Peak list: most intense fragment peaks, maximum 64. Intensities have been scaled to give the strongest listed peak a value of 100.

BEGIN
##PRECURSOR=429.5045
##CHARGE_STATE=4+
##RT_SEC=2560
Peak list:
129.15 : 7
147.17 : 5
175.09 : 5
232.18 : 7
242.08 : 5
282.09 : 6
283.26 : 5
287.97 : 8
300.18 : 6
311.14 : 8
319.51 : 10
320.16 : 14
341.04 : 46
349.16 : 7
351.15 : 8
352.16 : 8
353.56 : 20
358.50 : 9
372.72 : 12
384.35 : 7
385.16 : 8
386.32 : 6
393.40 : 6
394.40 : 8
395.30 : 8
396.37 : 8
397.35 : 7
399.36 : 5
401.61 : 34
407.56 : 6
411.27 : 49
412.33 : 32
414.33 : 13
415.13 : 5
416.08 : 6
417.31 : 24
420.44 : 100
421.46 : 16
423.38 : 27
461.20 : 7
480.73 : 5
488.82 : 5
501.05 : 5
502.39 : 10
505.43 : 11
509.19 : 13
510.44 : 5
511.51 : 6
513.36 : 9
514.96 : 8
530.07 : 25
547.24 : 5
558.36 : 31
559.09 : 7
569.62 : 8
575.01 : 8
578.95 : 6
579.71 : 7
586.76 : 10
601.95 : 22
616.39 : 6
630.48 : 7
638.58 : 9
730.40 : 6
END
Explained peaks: y1 +R 175.09, y9^2 530.07, y10^2 +G 558.36, y10^3 372.72, y11^2 +S 601.95, y11^3 401.61, b5 414.33, b6 +V 513.36, y3-17 423.38, b5-18 396.37, b8-18^2 or y5^2 320.16, y5 or b14^2 638.58
Candidate: ATGAIVSGPIPLPTHKR - 99%
Mods: none
Formula: C77H131N23O21
Monoisotopic mass: 1713.9890 Da
Matched intensity: 26%
Bond coverage: 5 of 16
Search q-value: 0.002
From protein: Small ribosomal subunit protein uS10 (rpsJ, Q8A475)
Protein's organism: Bacteroides thetaiotaomicron

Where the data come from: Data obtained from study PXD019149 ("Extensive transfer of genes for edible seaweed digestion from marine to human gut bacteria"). Taxonomy: Bacteroides thetaiotaomicron. Cells harvested in mid-exponential phase; soluble proteome by sonication, then SDS-PAGE with 10 gel slices and trypsin digestion; nano-UPLC C18 reversed-phase on LTQ-Orbitrap. The sample: strain: 3731. Cleavage enzyme: trypsin. Acquired on LTQ Orbitrap Classic with CID. Fragment tolerance: 0.5 m/z.